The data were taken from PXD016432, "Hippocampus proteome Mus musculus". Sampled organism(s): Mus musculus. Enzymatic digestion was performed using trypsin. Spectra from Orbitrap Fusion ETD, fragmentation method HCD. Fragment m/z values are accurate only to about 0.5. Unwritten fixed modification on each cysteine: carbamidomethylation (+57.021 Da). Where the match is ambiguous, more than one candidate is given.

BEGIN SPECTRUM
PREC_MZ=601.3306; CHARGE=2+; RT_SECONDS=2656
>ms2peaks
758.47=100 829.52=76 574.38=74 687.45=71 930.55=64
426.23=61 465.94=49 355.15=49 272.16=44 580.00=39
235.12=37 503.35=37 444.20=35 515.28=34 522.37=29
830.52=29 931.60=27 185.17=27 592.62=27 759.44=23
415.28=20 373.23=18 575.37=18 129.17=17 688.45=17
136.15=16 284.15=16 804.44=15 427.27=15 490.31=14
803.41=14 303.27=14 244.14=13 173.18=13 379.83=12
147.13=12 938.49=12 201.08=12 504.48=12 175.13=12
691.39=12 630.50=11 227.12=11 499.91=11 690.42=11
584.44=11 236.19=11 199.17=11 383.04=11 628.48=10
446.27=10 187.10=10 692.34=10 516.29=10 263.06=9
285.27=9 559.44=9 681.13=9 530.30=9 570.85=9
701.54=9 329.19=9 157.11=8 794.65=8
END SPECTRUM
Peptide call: (+43.01)-DITAALAAERK (prob. 80%); or anything else (prob. 20%)
Precursor neutral mass: 1200.647 Da
Fragment annotation: y1-H2O = 129.17, y1 = 147.13, a2 = 244.14, b2 = 272.16, y2 = 303.27, b3-H2O = 355.15, b3 = 373.23, y7²⁺ = 379.83, y3-NH3 or y8²⁺ = 415.28, b4-H2O = 426.23, b4-H2O isotope = 427.27, b4 = 444.20, y9²⁺ = 465.94, y4 = 503.35, y4 isotope = 504.48, b5 = 515.28, b5 isotope = 516.29, y10²⁺ = 522.37, y5 = 574.38, y5 isotope = 575.37, prec-H2O²⁺ = 592.62, b6 = 628.48, y6 = 687.45, y6 isotope = 688.45, y7 = 758.47, y7 isotope = 759.44, y8 = 829.52, y8 isotope = 830.52, y9 = 930.55, y9 isotope = 931.60